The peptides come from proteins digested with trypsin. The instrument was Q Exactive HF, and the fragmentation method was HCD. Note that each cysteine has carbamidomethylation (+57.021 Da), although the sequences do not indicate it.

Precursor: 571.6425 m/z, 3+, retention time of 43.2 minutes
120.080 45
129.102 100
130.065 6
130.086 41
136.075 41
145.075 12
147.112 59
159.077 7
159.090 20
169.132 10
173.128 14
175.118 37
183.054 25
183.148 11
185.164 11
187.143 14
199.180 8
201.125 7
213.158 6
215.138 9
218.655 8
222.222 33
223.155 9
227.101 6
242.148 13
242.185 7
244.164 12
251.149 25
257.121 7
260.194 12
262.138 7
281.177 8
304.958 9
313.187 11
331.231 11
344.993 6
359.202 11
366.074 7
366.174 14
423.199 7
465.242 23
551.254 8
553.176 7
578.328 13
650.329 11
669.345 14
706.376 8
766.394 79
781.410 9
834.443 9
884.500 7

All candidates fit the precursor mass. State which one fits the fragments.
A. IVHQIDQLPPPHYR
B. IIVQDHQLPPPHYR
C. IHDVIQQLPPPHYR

Answer: C
Looking at matched b and y ions, we get 6 for A, 5 for B and 9 for C.

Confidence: 0.99
Fragment ions: y1+ 175.118, y5+ 669.345, y6+ 766.394, b2+ 251.149, b3+ 366.174, b4+ 465.242, b5+ 578.328, b6+ 706.376, b7+ 834.443, a2+ 223.155, imm(Y) 136.075